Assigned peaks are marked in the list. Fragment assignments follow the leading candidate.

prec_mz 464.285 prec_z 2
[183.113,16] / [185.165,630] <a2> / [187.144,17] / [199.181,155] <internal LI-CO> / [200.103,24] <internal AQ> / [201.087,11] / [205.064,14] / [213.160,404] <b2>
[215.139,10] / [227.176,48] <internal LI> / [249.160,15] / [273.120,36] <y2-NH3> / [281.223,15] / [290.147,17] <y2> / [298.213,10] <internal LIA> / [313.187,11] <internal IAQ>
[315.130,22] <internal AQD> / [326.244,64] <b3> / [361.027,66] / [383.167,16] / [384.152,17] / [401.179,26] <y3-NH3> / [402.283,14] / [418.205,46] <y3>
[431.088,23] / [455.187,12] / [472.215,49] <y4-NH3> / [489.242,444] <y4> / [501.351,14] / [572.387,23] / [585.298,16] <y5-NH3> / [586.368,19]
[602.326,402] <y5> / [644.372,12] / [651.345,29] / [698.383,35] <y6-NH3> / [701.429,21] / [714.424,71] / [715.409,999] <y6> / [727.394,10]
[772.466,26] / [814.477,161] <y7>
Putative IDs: {"IVLIAQDR": 0.99}
Molecular formula: C41H74N12O12; Matched intensity: 88%; Bond coverage: 6 of 7; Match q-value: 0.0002; Source protein: UDP-N-acetylglucosamine 2-epimerase, putative (CT2095, Q8KAR1); Stretches of unproven order: D7-R8

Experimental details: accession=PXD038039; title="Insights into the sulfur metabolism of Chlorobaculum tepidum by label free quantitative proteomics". The sample is from Chlorobaculum tepidum TLS. The protease used was trypsin. Peptide fragmentation: HCD.